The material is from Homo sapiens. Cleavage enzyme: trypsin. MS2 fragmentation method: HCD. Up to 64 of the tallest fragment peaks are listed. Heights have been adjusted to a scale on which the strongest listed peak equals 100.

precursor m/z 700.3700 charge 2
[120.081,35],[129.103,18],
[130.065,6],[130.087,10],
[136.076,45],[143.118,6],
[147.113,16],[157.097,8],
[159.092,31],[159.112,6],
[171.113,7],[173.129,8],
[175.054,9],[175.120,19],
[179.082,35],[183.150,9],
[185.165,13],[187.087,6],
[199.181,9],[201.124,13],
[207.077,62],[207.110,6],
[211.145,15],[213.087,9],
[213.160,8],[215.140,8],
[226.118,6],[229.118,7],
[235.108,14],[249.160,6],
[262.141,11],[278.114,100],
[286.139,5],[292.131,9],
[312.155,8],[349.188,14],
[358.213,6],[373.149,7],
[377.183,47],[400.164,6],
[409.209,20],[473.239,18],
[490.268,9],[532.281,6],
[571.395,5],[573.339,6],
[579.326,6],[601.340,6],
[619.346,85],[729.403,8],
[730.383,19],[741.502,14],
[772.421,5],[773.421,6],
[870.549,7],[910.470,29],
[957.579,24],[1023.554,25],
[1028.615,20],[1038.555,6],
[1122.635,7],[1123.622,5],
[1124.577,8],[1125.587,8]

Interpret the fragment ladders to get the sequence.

Taking the precursor at m/z 700.3700 with its charge of 2+, we get a neutral mass of 1398.725 Da.

y ions, from the C-terminus, starting at water plus a proton (19.018):
y1 147.113: +128.095 = K
y2 262.141: +115.028 = D
y3 409.209: +147.068 = F
y5 619.346: +210.137 = a gap that could be L/I + P
y7 910.470: +291.124 = a gap that could be Q + Y
y8 1023.554: +113.084 = L/I
How far from the last y ion to MH+? 376.18 = a stretch that the mass alone does not identify

b series, N-terminal end first, starting from the mass of a proton (1.007):
b1 207.077: +206.070 = Y with the terminal +43.01
b2 278.114: +71.037 = A
b3 377.183: +99.069 = V
b4 490.268: +113.085 = L/I

From these steps alone: (+43.01)-YAVL<291.124><210.137>FDK. Read L as L or I.

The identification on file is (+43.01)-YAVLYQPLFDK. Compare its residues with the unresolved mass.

YQ weighs 291.122, for the gap of 291.124.
PL weighs 210.137, for the gap of 210.137.
Peptide mass: 1398.718 Da (calculated).

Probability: 0.90
Fragment assignments:
- F immonium, 120.081
- y1-H2O, 129.103
- y1-NH3, 130.087
- Y immonium, 136.076
- int. AV-CO, 143.118
- y1, 147.113
- int. AV, 171.113
- a1, 179.082
- int. PL-CO, 183.150
- int. VL-CO, 185.165
- b1, 207.077
- int. PL, 211.145
- int. VL, 213.160
- int. QP, 226.118
- y2, 262.141
- b2, 278.114
- int. YQ, 292.131
- a3, 349.188
- int. PLF, 358.213
- b3, 377.183
- y3, 409.209
- int. PLFD, 473.239
- b4, 490.268
- y5-H2O, 601.340
- y5, 619.346
- y6-NH3, 730.383
- y7, 910.470
- y8, 1023.554